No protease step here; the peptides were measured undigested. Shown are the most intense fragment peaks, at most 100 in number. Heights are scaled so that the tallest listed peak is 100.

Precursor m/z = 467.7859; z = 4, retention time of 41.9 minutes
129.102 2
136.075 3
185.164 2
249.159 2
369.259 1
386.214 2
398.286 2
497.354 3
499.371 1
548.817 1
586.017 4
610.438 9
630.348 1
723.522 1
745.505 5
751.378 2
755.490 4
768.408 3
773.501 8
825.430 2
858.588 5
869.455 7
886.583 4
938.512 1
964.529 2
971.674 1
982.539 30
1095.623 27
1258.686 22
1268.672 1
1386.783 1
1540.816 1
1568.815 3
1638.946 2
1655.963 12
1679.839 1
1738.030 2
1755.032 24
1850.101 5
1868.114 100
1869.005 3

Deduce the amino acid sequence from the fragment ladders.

Precursor (4+) at m/z 467.7859: neutral mass 1867.114 Da.

y ladder (C-terminus first), start = water + proton (19.018):
y? 386.214: +367.196 = an open gap
y? 768.408: +382.194 = an open gap
y? 869.455: +101.047 = T
y? 982.539: +113.084 = L/I
y? 1095.623: +113.084 = L/I
y? 1258.686: +163.063 = Y
y? 1386.783: +128.097 = K
y? 1655.963: +269.180 = maybe L/I + R; order not shown
y? 1755.032: +99.069 = V
From the final y ion to the whole peptide (MH+): 113.09 = L/I

b series, N-terminal residue first, counted from a proton (1.007):
b? 369.259: +368.252 = an open gap
b? 610.438: +241.179 = maybe K + L/I; order not shown
b? 773.501: +163.063 = Y
b? 886.583: +113.082 = L/I

The complement of y 1655.963 lies 156.09 from b 369.259: R
The complement of y 1386.783 lies 113.09 from b 369.259: L/I

These singly charged ions give only part of the sequence: LVRLKYLLT[382.194][367.196]. Any L could be I.

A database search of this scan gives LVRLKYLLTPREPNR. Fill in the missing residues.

Gap 382.194 -> PRE (382.196)
Gap 367.196 -> PNR (367.197)
Peptide mass: 1867.116 Da (calculated).

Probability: 99%
Labelled peaks: 386.214 [y3 +PNR], 768.408 [y6 +PRE], 869.455 [y7 +T], 982.539 [y8 +L], 1095.623 [y9 +L], 1258.686 [y10 +Y], 1386.783 [y11 +K], 1655.963 [y13 +RL], 1755.032 [y14 +V], 369.259 [b3 +LVR], 610.438 [b5 +LK], 773.501 [b6 +Y], 886.583 [b7 +L], 751.378 [y6-NH3], 964.529 [y8-H2O], 1638.946 [y13-NH3], 755.490 [b6-H2O], 185.164 [a2], 745.505 [a6], 858.588 [a7], 1868.114 [precursor], 398.286 [int. RLK], 497.354 [int. VRLK], 136.075 [Imm-Y]